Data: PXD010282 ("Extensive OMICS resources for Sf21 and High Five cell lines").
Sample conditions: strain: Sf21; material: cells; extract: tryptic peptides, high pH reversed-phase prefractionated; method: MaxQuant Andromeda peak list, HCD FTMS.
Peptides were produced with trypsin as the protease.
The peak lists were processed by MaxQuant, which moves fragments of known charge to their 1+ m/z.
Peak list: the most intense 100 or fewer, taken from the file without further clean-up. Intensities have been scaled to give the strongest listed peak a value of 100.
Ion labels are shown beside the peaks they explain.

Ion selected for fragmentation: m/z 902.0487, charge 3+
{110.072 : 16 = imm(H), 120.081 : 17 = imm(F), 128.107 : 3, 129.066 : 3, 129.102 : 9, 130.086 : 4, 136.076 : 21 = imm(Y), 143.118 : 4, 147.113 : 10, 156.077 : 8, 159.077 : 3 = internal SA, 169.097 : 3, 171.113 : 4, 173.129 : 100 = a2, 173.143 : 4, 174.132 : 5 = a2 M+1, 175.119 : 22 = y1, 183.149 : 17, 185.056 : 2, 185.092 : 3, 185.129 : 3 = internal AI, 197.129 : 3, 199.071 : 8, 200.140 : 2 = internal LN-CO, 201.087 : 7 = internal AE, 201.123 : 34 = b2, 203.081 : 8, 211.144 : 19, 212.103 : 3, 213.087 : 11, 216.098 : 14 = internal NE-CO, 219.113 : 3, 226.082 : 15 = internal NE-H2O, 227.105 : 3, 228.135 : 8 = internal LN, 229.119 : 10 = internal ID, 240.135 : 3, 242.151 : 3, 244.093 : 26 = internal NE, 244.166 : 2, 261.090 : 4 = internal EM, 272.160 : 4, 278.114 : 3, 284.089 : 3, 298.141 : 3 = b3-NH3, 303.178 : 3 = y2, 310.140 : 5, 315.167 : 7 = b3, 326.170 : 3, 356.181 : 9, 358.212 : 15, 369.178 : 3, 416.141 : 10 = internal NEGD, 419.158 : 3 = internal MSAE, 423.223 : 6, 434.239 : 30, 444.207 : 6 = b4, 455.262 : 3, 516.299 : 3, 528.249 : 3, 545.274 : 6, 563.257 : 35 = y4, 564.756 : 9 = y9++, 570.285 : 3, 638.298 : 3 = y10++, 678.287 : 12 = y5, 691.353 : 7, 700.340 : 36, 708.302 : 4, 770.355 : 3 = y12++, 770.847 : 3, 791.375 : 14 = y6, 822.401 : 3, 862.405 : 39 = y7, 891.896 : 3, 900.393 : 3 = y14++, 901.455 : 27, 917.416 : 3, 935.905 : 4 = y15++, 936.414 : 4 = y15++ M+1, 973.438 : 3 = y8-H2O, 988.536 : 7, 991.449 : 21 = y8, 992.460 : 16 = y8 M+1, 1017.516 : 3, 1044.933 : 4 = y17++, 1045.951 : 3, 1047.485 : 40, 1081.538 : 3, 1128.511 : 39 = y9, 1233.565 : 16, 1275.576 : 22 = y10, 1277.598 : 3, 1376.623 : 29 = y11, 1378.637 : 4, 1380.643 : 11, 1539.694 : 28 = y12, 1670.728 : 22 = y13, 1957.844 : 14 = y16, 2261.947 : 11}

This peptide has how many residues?
23 residues in total.

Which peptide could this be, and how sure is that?
  SLNEGDMSAEMYTFHEAIDEMQR, probability 99%

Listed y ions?
y1, y2, y4, y5, y6, y7, y8, y9, y10, y11, y12, y13, y14, y15, y16 and y17.

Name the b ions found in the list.
b2, b3 and b4.